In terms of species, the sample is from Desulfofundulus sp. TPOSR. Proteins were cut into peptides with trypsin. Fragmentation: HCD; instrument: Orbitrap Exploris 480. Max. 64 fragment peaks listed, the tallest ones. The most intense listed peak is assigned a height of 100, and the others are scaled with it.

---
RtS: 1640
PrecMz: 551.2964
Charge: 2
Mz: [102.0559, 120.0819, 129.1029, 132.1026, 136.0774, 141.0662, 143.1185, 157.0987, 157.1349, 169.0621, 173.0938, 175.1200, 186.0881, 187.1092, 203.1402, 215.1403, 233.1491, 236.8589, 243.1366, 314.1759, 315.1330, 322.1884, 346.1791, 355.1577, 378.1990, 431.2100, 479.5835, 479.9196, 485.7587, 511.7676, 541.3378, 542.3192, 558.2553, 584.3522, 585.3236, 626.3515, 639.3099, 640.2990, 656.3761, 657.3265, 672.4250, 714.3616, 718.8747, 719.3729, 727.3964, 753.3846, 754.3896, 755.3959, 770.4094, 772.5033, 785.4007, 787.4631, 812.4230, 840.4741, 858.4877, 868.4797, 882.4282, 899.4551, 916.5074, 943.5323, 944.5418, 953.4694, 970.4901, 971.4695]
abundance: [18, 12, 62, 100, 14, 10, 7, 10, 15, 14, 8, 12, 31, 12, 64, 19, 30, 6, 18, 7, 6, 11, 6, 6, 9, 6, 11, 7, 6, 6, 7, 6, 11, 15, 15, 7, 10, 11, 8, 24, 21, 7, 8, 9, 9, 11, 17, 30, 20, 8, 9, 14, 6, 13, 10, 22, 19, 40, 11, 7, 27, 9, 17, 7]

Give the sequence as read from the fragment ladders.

With m/z 551.2964 and charge 2+, the precursor has a neutral mass of 1100.578 Da.

We read the y series from the C-terminus, starting from water plus a proton (19.018):
y1 132.1026: +113.0848 = L/I
y2 203.1402: +71.0376 = A
y? 672.4250: +469.2848 = an unassigned stretch
y? 787.4631: +115.0381 = D
y? 916.5074: +129.0443 = E
Between the last y ion and the whole peptide (MH+): 185.08 = maybe A + N, or G + Q; order not shown

b fragments, read from the N-terminus, starting with one proton (1.007):
b2 186.0881: +185.0808 = maybe A + N, or G + Q; order not shown
b3 315.1330: +129.0449 = E
b5 558.2553: +243.1223 = maybe D + K, or R + S; order not shown
b6 657.3265: +99.0712 = V
b7 770.4094: +113.0829 = L/I
b8 899.4551: +129.0457 = E
b9 970.4901: +71.0350 = A
From the last b ion to the whole peptide (MH+, less water): 113.08 = L/I

Given the precursor mass, the b ion at 558.2553 and the y ion at 672.4250 break bonds that are 128.09 apart: K

Together the steps give <185.0808>EDKVLEAL, with each open stretch written as its mass. Read L as L or I.

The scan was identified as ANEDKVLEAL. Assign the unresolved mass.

Gap 185.0808 -> AN (185.080)
The peptide's calculated mass is 1100.571 Da.

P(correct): 0.99
Ion assignments:
  102.0559 immonium E
  132.1026 y1
  169.0621 b2-NH3
  186.0881 b2
  203.1402 y2
  215.1403 int(LE-CO)
  243.1366 int(LE)
  314.1759 y3-H2O
  315.1330 b3
  558.2553 b5
  639.3099 b6-H2O
  640.2990 b6-NH3
  657.3265 b6
  672.4250 y6
  753.3846 b7-NH3
  770.4094 b7
  787.4631 y7
  882.4282 b8-NH3
  899.4551 b8
  916.5074 y8
  953.4694 b9-NH3
  970.4901 b9